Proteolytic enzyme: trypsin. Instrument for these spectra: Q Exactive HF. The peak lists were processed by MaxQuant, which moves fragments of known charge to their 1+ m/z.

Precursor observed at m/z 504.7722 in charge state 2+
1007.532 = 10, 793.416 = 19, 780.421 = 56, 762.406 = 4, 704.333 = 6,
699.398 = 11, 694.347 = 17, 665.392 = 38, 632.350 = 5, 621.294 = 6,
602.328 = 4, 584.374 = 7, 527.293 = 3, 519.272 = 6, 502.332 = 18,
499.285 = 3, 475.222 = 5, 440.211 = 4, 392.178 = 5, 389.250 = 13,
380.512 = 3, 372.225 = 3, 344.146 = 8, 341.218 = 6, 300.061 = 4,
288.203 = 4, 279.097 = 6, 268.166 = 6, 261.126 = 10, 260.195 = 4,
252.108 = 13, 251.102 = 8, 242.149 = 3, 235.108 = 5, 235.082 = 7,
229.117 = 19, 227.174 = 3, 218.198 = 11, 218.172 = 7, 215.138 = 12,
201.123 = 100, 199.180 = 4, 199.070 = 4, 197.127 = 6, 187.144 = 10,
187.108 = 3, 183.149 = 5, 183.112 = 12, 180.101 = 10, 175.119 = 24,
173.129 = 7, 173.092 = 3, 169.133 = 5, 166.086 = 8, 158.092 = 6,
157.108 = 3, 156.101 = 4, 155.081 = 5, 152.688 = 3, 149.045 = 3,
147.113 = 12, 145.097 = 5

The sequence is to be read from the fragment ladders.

Neutral mass 1007.530 Da (precursor m/z 504.7722, 2+).

y-ion series, C-terminus onward, starting at 19.018 (water plus a proton):
y1 175.119: +156.101 = R
y2 288.203: +113.084 = L/I
y3 389.250: +101.047 = T
y4 502.332: +113.082 = L/I
y5 665.392: +163.060 = Y
y6 780.421: +115.029 = D
Spacing between the final y ion and MH+: 228.12 = possibly D + L/I, or E + V (order not shown)

With a proton (1.007) as the starting point, the b ladder from the N-terminus reads:
b2 229.117: +228.110 = possibly D + L/I, or E + V, or M + P (order not shown)
b3 344.146: +115.029 = D

So far the sequence reads {228.110}DYLTLR, with masses in place of the unread parts. I and L are not distinguished.

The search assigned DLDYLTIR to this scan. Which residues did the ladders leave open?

Gap 228.110 -> DL (228.111)
The peptide's calculated mass is 1007.529 Da.

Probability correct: 99%
Labelled peaks:
157.108,y1-H2O
158.092,y1-NH3
175.119,y1
187.144,int(LT-CO)
197.127,int(LT-H2O)
201.123,a2
215.138,int(LT)
229.117,b2
251.102,int(DY-CO)
279.097,int(DY)
288.203,y2
344.146,b3
372.225,y3-NH3
389.250,y3
392.178,int(LDY)
502.332,y4
665.392,y5
762.406,y6-H2O
780.421,y6